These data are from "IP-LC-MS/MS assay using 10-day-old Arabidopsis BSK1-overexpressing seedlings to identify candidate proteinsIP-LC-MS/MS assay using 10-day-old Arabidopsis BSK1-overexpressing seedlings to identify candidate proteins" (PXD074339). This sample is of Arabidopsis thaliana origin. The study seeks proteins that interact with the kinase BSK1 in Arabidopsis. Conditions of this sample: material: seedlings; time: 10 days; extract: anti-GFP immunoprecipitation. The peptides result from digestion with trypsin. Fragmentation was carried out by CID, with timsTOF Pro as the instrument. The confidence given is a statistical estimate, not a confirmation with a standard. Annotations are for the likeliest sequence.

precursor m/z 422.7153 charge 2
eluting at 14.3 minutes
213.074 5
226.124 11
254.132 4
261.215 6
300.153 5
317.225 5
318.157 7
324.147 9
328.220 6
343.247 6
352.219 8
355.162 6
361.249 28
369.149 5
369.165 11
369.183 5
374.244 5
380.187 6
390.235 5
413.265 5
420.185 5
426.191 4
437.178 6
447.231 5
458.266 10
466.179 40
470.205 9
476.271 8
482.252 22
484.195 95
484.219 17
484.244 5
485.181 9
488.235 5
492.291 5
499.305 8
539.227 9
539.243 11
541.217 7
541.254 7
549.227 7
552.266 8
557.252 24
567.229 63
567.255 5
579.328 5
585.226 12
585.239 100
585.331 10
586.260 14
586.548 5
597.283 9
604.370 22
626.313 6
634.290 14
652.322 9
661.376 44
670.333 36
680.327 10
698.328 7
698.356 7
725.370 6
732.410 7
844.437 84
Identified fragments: y3 +TLK 361.25, y4 +D 476.27, y5 +K 604.37, b3 +C(+39.99)PK 369.17, b4 +D 484.20, b5 +T 585.24, b6 +L 698.33, y4-H2O 458.27, b4-H2O 466.18, b5-H2O 567.23, b6-H2O 680.33, a2 213.07, a6 670.33, precursor 844.44
Top candidate: C(+39.99)PKDTLK (0.65)